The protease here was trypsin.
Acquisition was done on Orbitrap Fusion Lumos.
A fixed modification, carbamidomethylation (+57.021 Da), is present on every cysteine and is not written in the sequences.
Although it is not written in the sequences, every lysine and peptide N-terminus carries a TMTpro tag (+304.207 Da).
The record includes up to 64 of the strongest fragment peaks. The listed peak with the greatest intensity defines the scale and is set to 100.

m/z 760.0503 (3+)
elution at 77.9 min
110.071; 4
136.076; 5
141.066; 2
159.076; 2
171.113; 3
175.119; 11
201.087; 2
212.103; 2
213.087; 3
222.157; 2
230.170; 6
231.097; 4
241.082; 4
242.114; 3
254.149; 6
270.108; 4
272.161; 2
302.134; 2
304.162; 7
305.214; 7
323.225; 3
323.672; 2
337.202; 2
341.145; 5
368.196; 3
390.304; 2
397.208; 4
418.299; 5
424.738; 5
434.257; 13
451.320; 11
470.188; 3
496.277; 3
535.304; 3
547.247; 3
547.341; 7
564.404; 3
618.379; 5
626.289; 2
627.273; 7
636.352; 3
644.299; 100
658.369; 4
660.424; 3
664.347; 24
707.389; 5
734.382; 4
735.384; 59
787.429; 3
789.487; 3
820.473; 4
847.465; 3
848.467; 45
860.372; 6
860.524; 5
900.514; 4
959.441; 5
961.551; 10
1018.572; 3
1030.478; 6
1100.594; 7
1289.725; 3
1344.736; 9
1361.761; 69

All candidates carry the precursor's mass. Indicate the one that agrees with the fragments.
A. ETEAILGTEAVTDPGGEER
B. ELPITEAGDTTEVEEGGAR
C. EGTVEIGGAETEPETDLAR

Answer: A

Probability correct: 0.99
Ion assignments: GT-H2O internal 141.066; GT internal 159.076; LG internal 171.113; y1 175.119; EA internal 201.087; PGG internal 212.103; DP internal 213.087; TE internal 231.097; LGT-H2O internal 254.149; DPG internal 270.108; LGT internal 272.161; TEA internal 302.134; y2 304.162; intact tag 305.214; PGGE internal 341.145; b1 434.257; PGGEE internal 470.188; b2 535.304; y5 547.247; y6-H2O 626.289; y6-NH3 627.273; a3 636.352; y6 644.299; b3 664.347; a4 707.389; b4 735.384; a5 820.473; b5 848.467; y8 860.372; y9 959.441; b6 961.551; b7 1018.572; y10 1030.478